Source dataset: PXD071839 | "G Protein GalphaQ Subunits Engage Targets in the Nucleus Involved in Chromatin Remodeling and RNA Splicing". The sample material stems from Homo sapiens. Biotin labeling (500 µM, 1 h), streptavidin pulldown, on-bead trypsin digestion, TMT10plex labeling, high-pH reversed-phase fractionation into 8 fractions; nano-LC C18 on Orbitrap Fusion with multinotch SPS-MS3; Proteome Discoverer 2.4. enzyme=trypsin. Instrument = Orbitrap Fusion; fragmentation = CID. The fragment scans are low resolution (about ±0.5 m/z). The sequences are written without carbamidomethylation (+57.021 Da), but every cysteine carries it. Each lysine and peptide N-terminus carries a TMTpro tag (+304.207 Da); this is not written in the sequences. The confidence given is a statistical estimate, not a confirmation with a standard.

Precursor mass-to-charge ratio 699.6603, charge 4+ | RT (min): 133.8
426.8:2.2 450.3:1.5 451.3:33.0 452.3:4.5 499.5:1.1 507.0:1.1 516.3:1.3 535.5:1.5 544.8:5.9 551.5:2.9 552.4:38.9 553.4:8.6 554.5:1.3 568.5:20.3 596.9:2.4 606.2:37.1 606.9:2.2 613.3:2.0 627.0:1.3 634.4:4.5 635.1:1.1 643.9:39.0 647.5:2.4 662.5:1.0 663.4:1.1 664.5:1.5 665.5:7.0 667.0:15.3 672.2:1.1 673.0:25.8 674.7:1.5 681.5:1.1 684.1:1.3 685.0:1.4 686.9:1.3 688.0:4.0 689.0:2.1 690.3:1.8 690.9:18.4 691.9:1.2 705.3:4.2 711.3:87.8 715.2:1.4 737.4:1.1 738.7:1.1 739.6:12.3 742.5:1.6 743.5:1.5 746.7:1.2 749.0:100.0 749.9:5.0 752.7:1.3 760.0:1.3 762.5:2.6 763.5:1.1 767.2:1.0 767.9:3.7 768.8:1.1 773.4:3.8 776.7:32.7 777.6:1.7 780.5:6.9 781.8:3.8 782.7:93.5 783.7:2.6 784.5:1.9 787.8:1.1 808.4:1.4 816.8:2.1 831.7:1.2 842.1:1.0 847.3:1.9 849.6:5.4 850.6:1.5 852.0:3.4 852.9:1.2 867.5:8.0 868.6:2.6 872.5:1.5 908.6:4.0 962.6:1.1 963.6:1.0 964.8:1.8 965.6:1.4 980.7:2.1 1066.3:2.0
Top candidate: KN(+0.98)GGLGHMNIALLSDLTK - fairly high
Mods: deamidation on N2
Mass error: -2.7 ppm
Bonds covered: 8 of 17
Taxon: Homo sapiens
Order taken from the database: K1-N2, G3-A11
Fragment matches: [(451.3, "y1"), (552.4, "y2"), (665.5, "y3"), (780.5, "y4"), (867.5, "y5"), (980.7, "y6"), (426.8, "b2++"), (852.0, "b11++"), (568.5, "b11+++"), (908.6, "b12++"), (606.2, "b12+++"), (643.9, "b13+++"), (673.0, "b14+++"), (711.3, "b15+++"), (749.0, "b16+++"), (782.7, "b17+++"), (647.5, "y3-H2O"), (849.6, "y5-H2O"), (452.3, "y1 isotope"), (553.4, "y2 isotope"), (850.6, "y5-H2O isotope"), (868.6, "y5 isotope")]